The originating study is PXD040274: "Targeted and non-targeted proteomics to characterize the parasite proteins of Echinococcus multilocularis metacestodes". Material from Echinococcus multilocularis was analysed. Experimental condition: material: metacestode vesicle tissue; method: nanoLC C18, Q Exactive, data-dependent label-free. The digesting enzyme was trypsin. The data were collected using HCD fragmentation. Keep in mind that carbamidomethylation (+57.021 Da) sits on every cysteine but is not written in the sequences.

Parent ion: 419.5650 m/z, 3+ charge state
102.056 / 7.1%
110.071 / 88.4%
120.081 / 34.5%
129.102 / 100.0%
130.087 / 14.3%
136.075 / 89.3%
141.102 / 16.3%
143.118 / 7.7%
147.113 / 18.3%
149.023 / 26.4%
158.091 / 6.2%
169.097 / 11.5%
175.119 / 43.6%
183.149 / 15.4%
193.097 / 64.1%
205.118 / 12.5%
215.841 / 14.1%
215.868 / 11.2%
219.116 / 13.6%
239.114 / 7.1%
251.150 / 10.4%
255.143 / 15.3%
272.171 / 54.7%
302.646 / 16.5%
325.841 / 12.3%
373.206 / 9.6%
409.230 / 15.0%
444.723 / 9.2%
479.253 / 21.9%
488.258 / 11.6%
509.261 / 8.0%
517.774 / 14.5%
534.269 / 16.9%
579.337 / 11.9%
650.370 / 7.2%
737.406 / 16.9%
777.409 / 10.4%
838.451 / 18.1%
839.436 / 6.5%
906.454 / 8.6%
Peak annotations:
110.071,imm(H)
272.171,y2
175.119,y1
479.253,y9-H2O 2+
838.451,y8
737.406,y7
141.102,a2
255.143,y2-NH3
409.230,y3
205.118,y3 2+
325.841,y9 3+
579.337,y5
488.258,y9 2+
169.097,b2
650.370,y6
158.091,y1-NH3
Putative peptide: APLHTSAGIHPR
Assignment confidence: very strong, 99%
Modifications: none; Elemental formula: C55H89N19O15; Theoretical neutral mass: 1255.6786 Da; Error: -4.3 ppm; Backbone bonds with an ion: 9 of 11; Protein: Splicing factor arginine:serine rich (EmuJ_000099800, A0A087VYE8); Residues: 101-112; Organism: Echinococcus multilocularis; Measured neutral mass: 1255.673 Da